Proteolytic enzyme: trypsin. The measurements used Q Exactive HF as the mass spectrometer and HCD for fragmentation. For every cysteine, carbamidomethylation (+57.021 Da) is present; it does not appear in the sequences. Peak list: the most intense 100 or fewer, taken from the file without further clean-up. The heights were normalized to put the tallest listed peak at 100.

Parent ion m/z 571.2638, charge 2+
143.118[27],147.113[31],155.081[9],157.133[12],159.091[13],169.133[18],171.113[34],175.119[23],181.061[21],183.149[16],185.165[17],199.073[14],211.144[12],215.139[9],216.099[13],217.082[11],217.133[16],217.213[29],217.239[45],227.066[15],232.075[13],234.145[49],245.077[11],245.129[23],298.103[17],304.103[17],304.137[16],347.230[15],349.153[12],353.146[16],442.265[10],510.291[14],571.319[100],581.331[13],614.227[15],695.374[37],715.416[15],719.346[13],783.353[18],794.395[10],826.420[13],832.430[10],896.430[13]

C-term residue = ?
K, that is, lysine.

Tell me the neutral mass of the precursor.
The expression (m/z − 1.00728) × 2 evaluates to 1140.513 Da.

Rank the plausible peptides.
- EDAMNAYISK, probability 99%

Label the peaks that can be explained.
147.113 y1, 234.145 y2, 347.230 y3, 510.291 y4, 581.331 y5, 695.374 y6, 826.420 y7, 245.077 b2, 227.066 b2-H2O, 298.103 b3-H2O, 614.227 b6-H2O, 217.082 a2, 349.153 int. NAY

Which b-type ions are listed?
b2.

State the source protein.
Acyl-CoA-binding domain-containing protein 7 (ACBD7, Q3SZF0), residues 69 to 78.